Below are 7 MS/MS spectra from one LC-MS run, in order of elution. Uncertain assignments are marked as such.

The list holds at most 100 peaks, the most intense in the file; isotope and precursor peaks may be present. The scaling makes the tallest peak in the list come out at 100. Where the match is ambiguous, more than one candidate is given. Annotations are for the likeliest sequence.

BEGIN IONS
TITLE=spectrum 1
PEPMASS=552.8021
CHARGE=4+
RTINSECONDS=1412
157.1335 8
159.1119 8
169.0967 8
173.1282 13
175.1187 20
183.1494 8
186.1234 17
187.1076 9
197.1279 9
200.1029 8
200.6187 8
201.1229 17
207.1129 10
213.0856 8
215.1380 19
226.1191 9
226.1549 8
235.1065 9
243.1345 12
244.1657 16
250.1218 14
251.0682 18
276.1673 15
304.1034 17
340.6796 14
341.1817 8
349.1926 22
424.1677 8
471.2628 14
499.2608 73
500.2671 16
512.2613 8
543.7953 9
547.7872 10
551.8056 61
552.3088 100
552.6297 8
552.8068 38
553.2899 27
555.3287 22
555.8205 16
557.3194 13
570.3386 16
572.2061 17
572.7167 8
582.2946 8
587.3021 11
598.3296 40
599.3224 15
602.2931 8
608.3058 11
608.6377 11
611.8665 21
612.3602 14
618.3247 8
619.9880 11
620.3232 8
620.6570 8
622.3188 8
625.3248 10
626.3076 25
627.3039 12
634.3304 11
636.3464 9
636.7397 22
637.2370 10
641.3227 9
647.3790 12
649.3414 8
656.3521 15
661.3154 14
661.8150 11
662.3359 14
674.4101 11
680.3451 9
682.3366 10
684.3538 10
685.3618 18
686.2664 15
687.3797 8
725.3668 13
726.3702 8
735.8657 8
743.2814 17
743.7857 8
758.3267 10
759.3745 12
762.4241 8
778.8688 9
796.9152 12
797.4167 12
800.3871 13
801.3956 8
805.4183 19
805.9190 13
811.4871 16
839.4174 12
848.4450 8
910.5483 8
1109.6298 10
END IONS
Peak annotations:
| m/z | ion |
|---|---|
| 471.2628 | a5 |
| 499.2608 | b5 |
| 500.2671 | b5 iso1 |
| 555.3287 | y10^2 |
| 570.3386 | a6 |
| 598.3296 | b6 |
| 611.8665 | y11^2 |
| 647.3790 | y12^2 |
| 674.4101 | y6 |
| 685.3618 | b7 |
| 796.9152 | y15-NH3^2 |
| 797.4167 | y15-NH3^2 iso1 |
| 800.3871 | b8 |
| 801.3956 | b8 iso1 |
| 811.4871 | y7 |
| 910.5483 | y8 |
| 1109.6298 | y10 |
ID: SRSPAVSDNALAQVHSAIQKK as its M+1 isotope
Chance of being right: 0.85
Runners-up: SRSPAVSDN(deam)ALAQVHSAIQKK - 0.10
Theoretical neutral mass: 2206.1818 Da
Intensity explained: 22%
Neutral mass: 2207.179 Da (M+1 peak)

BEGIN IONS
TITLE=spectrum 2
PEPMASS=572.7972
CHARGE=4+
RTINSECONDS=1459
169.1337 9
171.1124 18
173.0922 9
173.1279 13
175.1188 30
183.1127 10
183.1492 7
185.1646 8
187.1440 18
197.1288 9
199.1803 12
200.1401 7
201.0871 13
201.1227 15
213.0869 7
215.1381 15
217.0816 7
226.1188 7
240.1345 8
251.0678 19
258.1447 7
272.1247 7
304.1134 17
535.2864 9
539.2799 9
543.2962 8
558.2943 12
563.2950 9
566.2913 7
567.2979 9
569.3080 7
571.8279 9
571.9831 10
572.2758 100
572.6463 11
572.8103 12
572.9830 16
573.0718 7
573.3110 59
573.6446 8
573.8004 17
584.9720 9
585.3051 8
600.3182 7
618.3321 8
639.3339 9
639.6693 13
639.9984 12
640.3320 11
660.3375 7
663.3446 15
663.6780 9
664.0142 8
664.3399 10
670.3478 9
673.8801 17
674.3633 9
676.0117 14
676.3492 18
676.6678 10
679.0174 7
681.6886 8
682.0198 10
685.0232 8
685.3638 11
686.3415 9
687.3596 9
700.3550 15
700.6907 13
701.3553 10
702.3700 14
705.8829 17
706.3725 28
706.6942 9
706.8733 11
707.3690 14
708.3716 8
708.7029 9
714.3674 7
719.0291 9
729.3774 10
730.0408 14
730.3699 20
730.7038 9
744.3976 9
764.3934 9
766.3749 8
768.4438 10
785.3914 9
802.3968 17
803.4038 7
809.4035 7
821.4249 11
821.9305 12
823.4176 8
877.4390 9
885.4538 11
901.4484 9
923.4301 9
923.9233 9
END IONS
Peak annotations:
| m/z | ion |
|---|---|
| 171.1124 | b2 |
| 175.1188 | y1 |
| 200.1401 | y3-NH3^2 |
| 272.1247 | int(AEA) |
| 543.2962 | y9^2 |
| 639.6693 | y16^3 |
| 639.9984 | y16^3 iso1 |
| 640.3320 | y16^3 iso2 |
| 663.3446 | y17^3 |
| 663.6780 | y17^3 iso1 |
| 664.0142 | y17^3 iso2 |
| 673.8801 | y12-CH4SO^2 |
| 705.8829 | y12^2 |
| 706.3725 | y18^3 |
| 730.0408 | y19^3 |
| 730.3699 | y19^3 iso1 |
| 730.7038 | y19^3 iso2 |
| 768.4438 | y6 |
| 821.4249 | y14^2 |
| 821.9305 | y14^2 iso1 |
| 877.4390 | b8 |
| 885.4538 | y15^2 |
ID: VAEAFQCKPVEGM[+15.9949]LSHQLKR as its M+1 isotope
Chance of being right: 0.85
Neutral mass: 2287.160 Da (M+1 peak)

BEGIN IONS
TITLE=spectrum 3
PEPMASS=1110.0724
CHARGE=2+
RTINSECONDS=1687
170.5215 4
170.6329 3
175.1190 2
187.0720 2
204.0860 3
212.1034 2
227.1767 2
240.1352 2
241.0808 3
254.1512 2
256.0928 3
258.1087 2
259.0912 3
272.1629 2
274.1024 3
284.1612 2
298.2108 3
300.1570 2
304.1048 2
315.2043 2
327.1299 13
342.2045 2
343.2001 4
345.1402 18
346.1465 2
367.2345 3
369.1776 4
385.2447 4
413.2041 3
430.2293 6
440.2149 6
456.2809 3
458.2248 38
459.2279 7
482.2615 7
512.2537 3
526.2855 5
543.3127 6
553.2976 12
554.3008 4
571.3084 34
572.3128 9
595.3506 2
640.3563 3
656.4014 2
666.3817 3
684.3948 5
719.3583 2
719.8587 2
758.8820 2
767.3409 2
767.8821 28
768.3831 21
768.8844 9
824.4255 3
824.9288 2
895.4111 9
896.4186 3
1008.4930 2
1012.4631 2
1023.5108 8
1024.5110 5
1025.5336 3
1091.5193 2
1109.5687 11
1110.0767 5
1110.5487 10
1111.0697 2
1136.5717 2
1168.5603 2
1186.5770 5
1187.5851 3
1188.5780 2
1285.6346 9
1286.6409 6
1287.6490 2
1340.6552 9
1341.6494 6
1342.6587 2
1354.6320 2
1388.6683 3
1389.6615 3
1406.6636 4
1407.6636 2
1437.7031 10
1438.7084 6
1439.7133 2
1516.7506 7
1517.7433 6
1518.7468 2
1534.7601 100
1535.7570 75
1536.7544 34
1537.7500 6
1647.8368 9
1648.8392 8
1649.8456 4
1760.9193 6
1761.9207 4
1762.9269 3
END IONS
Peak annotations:
| m/z | ion |
|---|---|
| 187.0720 | b2 |
| 227.1767 | int(IL) |
| 241.0808 | int(EE-H2O) |
| 254.1512 | int(SAI-H2O) |
| 256.0928 | b3-H2O |
| 258.1087 | int(EQ) |
| 259.0912 | int(EE) |
| 272.1629 | int(SAI) |
| 274.1024 | b3 |
| 298.2108 | int(AIL) |
| 327.1299 | b4-H2O |
| 343.2001 | int(ASAI) |
| 345.1402 | b4 |
| 346.1465 | b4 iso1 |
| 385.2447 | int(SAIL) |
| 430.2293 | a5 |
| 440.2149 | b5-H2O |
| 458.2248 | b5 |
| 459.2279 | b5 iso1 |
| 512.2537 | y4 |
| 543.3127 | a6 |
| 553.2976 | b6-H2O |
| 554.3008 | b6-H2O iso1 |
| 571.3084 | b6 |
| 572.3128 | b6 iso1 |
| 640.3563 | y5 |
| 656.4014 | a7 |
| 666.3817 | b7-H2O |
| 684.3948 | b7 |
| 719.3583 | y12^2 |
| 719.8587 | y12^2 iso1 |
| 758.8820 | y13-H2O^2 |
| 767.8821 | y13^2 |
| 768.3831 | y13^2 iso1 |
| 768.8844 | y13^2 iso2 |
| 824.4255 | y14^2 |
| 824.9288 | y14^2 iso1 |
| 1025.5336 | y8 |
| 1109.5687 | prec^2 |
| 1110.0767 | prec^2 iso1 |
| 1136.5717 | y9-H2O |
| 1340.6552 | y11 |
| 1341.6494 | y11 iso1 |
| 1342.6587 | y11 iso2 |
| 1437.7031 | y12 |
| 1438.7084 | y12 iso1 |
| 1439.7133 | y12 iso2 |
| 1516.7506 | y13-H2O |
| 1517.7433 | y13-H2O iso1 |
| 1518.7468 | y13-H2O iso2 |
| 1534.7601 | y13 |
| 1535.7570 | y13 iso1 |
| 1536.7544 | y13 iso2 |
| 1537.7500 | y13 iso3 |
| 1647.8368 | y14 |
| 1648.8392 | y14 iso1 |
| 1649.8456 | y14 iso2 |
| 1760.9193 | y15 |
| 1761.9207 | y15 iso1 |
| 1762.9269 | y15 iso2 |
ID: DASAILLPPGEEEQKKYVCK as its M+1 isotope
Chance of being right: 0.90
Neutral mass: 2218.130 Da (M+1 peak)

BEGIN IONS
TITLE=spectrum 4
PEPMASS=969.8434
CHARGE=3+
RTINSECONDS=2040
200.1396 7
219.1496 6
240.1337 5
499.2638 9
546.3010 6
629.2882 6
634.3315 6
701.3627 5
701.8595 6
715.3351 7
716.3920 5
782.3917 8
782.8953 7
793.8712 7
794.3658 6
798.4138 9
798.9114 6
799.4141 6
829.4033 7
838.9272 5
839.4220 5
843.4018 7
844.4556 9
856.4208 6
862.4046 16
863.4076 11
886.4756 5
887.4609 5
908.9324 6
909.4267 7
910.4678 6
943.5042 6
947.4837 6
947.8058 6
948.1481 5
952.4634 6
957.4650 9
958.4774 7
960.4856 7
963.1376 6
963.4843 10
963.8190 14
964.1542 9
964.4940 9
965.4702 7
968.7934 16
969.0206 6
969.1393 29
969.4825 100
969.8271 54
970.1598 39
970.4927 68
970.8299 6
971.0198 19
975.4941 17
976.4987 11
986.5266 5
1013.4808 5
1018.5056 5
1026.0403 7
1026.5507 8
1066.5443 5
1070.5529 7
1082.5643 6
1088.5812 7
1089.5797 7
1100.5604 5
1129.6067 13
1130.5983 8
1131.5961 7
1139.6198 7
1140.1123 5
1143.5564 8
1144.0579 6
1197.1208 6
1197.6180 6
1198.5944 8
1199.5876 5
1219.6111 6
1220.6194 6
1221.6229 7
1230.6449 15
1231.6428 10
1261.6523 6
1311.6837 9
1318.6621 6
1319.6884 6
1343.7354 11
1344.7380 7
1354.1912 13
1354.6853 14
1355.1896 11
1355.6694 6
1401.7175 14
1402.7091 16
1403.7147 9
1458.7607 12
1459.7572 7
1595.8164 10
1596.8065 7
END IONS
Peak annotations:
| m/z | ion |
|---|---|
| 200.1396 | b2 |
| 546.3010 | y4 |
| 629.2882 | b6 |
| 716.3920 | y6 |
| 782.3917 | b14^2 |
| 782.8953 | b14^2 iso1 |
| 798.4138 | y14^2 |
| 798.9114 | y14^2 iso1 |
| 799.4141 | y14^2 iso2 |
| 838.9272 | b15^2 |
| 839.4220 | b15^2 iso1 |
| 844.4556 | y7 |
| 856.4208 | b8 |
| 910.4678 | y16-NH3^2 |
| 957.4650 | b9 |
| 963.4843 | prec-H2O^3 |
| 963.8190 | prec-H2O^3 iso1 |
| 964.1542 | prec-H2O^3 iso2 |
| 964.4940 | prec-H2O^3 iso3 |
| 1026.0403 | y18^2 |
| 1026.5507 | y18^2 iso1 |
| 1070.5529 | b10 |
| 1129.6067 | y10 |
| 1139.6198 | y20^2 |
| 1140.1123 | y20^2 iso1 |
| 1197.1208 | y21^2 |
| 1197.6180 | y21^2 iso1 |
| 1198.5944 | b11 |
| 1199.5876 | b11 iso1 |
| 1230.6449 | y11 |
| 1231.6428 | y11 iso1 |
| 1311.6837 | b12 |
| 1318.6621 | y23^2 |
| 1343.7354 | y12 |
| 1344.7380 | y12 iso1 |
| 1354.1912 | y24^2 |
| 1354.6853 | y24^2 iso1 |
| 1355.1896 | y24^2 iso2 |
| 1458.7607 | y13 |
| 1459.7572 | y13 iso1 |
| 1595.8164 | y14 |
| 1596.8065 | y14 iso1 |
ID: AKADQDNLTIQIHDLTGEVQAVKQDR as its M+1 isotope
Chance of being right: 0.99
Theoretical neutral mass: 2905.4894 Da
Intensity explained: 33%
Neutral mass: 2906.508 Da (M+1 peak)

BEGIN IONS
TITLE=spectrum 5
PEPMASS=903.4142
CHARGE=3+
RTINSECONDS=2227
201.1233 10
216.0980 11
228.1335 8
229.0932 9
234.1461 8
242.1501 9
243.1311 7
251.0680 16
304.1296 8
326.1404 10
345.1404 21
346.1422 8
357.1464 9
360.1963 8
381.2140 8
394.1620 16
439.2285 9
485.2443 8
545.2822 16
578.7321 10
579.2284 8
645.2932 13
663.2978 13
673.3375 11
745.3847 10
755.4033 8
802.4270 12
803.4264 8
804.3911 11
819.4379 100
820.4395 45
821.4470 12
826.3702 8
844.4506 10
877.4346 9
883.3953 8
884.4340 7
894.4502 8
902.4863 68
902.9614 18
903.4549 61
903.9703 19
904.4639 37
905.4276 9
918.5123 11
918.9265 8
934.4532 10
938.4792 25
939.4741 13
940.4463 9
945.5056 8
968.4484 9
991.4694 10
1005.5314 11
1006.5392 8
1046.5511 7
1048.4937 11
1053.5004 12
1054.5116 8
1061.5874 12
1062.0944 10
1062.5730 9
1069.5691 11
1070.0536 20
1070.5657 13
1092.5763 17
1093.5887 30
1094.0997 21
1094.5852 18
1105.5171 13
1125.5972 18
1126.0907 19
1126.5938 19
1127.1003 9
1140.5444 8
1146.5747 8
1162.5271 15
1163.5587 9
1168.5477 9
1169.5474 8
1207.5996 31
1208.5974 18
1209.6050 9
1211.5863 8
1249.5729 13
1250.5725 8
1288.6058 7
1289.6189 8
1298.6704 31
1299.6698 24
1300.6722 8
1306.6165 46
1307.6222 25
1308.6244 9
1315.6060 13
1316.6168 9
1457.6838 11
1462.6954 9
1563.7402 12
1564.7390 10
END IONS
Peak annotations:
| m/z | ion |
|---|---|
| 229.0932 | b2 |
| 357.1464 | b3 |
| 938.4792 | y8 |
| 1053.5004 | y9 |
| 1054.5116 | y9 iso1 |
| 1140.5444 | y20^2 |
| 1168.5477 | y10 |
| 1169.5474 | y10 iso1 |
| 1288.6058 | y23-NH3^2 |
| 1315.6060 | y11 |
| 1316.6168 | y11 iso1 |
| 1462.6954 | y12 |
| 1563.7402 | y13 |
| 1564.7390 | y13 iso1 |
ID: NNQACEIVASNTFFDDPTCKNTFK as its M+1 isotope
Chance of being right: 0.45
Runners-up: NNQACEIVASN[+0.9840]TFFDDPTCKNTFK - 0.45
Neutral mass: 2707.221 Da (M+1 peak)

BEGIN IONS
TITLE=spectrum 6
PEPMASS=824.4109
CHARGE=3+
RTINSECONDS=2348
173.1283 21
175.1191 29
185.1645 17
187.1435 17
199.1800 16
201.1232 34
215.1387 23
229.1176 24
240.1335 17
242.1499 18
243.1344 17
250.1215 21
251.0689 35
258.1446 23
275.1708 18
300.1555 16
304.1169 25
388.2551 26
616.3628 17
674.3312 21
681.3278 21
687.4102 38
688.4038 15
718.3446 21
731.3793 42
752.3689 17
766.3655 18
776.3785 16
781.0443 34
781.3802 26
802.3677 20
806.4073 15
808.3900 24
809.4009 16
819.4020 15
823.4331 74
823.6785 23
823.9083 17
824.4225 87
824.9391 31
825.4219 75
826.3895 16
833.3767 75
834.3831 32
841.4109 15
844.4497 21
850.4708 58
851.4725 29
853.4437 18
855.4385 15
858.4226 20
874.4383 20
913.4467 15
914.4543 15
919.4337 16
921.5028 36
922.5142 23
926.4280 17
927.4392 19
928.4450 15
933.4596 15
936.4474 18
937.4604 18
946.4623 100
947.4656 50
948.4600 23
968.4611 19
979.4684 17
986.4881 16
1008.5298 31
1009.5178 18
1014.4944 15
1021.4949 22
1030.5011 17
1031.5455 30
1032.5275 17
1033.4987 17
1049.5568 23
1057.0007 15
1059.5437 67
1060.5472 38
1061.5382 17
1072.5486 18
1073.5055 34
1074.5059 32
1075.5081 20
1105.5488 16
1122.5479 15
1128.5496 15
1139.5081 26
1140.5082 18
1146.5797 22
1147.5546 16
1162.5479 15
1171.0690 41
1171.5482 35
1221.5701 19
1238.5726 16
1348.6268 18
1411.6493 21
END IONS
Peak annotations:
| m/z | ion |
|---|---|
| 258.1446 | y2-NH3 |
| 275.1708 | y2 |
| 300.1555 | int(LAD) |
| 388.2551 | y3 |
| 616.3628 | y5 |
| 687.4102 | y6 |
| 718.3446 | b6 |
| 766.3655 | b14-H2O^2 |
| 802.3677 | b15-NH3^2 |
| 833.3767 | b7 |
| 834.3831 | b7 iso1 |
| 850.4708 | y7 |
| 851.4725 | y7 iso1 |
| 921.5028 | y8 |
| 922.5142 | y8 iso1 |
| 946.4623 | b8 |
| 947.4656 | b8 iso1 |
| 1008.5298 | y9 |
| 1031.5455 | a9 |
| 1059.5437 | b9 |
| 1060.5472 | b9 iso1 |
| 1105.5488 | y10-NH3 |
| 1128.5496 | b10-H2O |
| 1146.5797 | b10 |
| 1162.5479 | b21^2 |
| 1348.6268 | b12 |
| 1411.6493 | y13 |
ID: FDRLADDLLSSDNSAYADIIQK as its M+1 isotope
Chance of being right: 0.99
Theoretical neutral mass: 2469.2023 Da
Intensity explained: 34%
Neutral mass: 2470.211 Da (M+1 peak)

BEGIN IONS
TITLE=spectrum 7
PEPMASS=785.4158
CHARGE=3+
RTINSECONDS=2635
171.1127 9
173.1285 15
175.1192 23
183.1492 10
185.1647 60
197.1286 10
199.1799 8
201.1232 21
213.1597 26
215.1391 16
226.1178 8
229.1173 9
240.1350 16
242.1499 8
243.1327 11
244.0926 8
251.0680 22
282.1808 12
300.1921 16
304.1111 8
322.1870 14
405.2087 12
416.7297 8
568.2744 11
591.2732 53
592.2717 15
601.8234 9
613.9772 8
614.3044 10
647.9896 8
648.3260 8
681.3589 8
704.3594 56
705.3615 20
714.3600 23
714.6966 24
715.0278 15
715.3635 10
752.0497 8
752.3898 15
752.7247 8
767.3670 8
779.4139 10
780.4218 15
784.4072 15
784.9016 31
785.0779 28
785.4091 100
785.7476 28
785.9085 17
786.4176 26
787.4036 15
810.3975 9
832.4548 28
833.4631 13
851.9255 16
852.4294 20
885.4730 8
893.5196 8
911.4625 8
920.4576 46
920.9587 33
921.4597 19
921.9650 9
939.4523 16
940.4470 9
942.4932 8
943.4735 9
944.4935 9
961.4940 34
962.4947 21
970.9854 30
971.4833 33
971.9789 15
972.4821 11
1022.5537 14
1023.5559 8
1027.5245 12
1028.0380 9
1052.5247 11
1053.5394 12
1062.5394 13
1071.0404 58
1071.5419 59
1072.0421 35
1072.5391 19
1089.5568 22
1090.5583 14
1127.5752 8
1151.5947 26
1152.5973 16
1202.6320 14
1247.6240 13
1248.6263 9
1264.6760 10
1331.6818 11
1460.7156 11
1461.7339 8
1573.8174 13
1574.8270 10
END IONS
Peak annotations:
| m/z | ion |
|---|---|
| 171.1127 | int(LG) |
| 173.1285 | int(IS-CO) |
| 175.1192 | y1 |
| 185.1647 | a2 |
| 197.1286 | int(LT-H2O) |
| 201.1232 | int(IS) |
| 213.1597 | b2 |
| 215.1391 | int(LT) |
| 242.1499 | int(LQ) |
| 243.1327 | int(EL) |
| 282.1808 | b3-H2O |
| 300.1921 | b3 |
| 405.2087 | y3 |
| 416.7297 | y7^2 |
| 591.2732 | y5 |
| 592.2717 | y5 iso1 |
| 601.8234 | y10^2 |
| 704.3594 | y6 |
| 705.3615 | y6 iso1 |
| 714.3600 | y18^3 |
| 714.6966 | y18^3 iso1 |
| 715.0278 | y18^3 iso2 |
| 715.3635 | y18^3 iso3 |
| 752.3898 | b13-H2O^2 |
| 779.4139 | prec-NH3^3 |
| 780.4218 | b7 |
| 785.0779 | prec^3 |
| 785.4091 | prec^3 iso1 |
| 785.7476 | prec^3 iso2 |
| 787.4036 | y13^2 |
| 832.4548 | y7 |
| 833.4631 | y7 iso1 |
| 851.9255 | y14^2 |
| 852.4294 | y14^2 iso1 |
| 893.5196 | b8 |
| 911.4625 | y15-H2O^2 |
| 920.4576 | y15^2 |
| 920.9587 | y15^2 iso1 |
| 921.4597 | y15^2 iso2 |
| 921.9650 | y15^2 iso3 |
| 943.4735 | y8-H2O |
| 961.4940 | y8 |
| 962.4947 | y8 iso1 |
| 970.9854 | y16^2 |
| 971.4833 | y16^2 iso1 |
| 971.9789 | y16^2 iso2 |
| 972.4821 | y16^2 iso3 |
| 1022.5537 | b9 |
| 1023.5559 | b9 iso1 |
| 1027.5245 | y17^2 |
| 1062.5394 | y18-NH3^2 |
| 1071.0404 | y18^2 |
| 1071.5419 | y18^2 iso1 |
| 1072.0421 | y18^2 iso2 |
| 1072.5391 | y18^2 iso3 |
| 1089.5568 | y9 |
| 1090.5583 | y9 iso1 |
| 1127.5752 | y19^2 |
| 1151.5947 | b10 |
| 1152.5973 | b10 iso1 |
| 1202.6320 | y10 |
| 1264.6760 | b11 |
| 1331.6818 | y11 |
| 1460.7156 | y12 |
| 1573.8174 | y13 |
| 1574.8270 | y13 iso1 |
ID: VISLTHELEELQEKLGETER as its M+1 isotope
Chance of being right: 0.99
Theoretical neutral mass: 2352.2173 Da
Intensity explained: 78%
Neutral mass: 2353.226 Da (M+1 peak)

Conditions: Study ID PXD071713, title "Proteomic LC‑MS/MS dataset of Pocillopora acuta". Sampled organism(s): Pocillopora acuta. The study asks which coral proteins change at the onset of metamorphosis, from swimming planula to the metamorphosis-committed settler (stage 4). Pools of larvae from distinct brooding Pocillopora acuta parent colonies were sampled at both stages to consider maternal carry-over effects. Conditions of this sample: material: whole larvae (pool of 10); time: planula larva. Digest: trypsin. Setup: Q Exactive HF, HCD.